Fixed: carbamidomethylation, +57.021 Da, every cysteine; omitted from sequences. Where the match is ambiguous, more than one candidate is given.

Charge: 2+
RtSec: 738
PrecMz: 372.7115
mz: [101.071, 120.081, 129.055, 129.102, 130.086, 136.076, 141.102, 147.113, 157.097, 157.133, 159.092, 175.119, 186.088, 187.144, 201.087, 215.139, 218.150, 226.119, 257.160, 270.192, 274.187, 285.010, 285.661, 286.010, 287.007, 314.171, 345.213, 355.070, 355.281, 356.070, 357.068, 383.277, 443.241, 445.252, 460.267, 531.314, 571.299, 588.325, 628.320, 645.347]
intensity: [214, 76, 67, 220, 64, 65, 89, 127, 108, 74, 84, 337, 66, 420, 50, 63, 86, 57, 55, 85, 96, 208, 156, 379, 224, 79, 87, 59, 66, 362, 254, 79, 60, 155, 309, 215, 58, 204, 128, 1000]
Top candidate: VGRMGPK [fairly confident]
Formula: C31H57N11O8S
Mass error: -3.7 ppm
Cleavages seen: 3 of 6
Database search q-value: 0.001
Protein match: Collectin-10 (COLEC10, Q9Y6Z7)
Protein positions: 67-73
Taxon: Homo sapiens
Ions assigned: 129.102: a2, 130.086: y1-NH3, 147.113: y1, 157.097: b2, 571.299: y5-NH3, 588.325: y5, 628.320: y6-NH3, 645.347: y6

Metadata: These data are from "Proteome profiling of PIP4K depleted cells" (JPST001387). The sample was obtained from Homo sapiens. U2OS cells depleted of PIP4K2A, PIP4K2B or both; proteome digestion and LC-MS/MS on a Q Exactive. Recorded for this sample: strain: U2OS; material: cells. Proteolysis was carried out with trypsin. The data come from Q Exactive.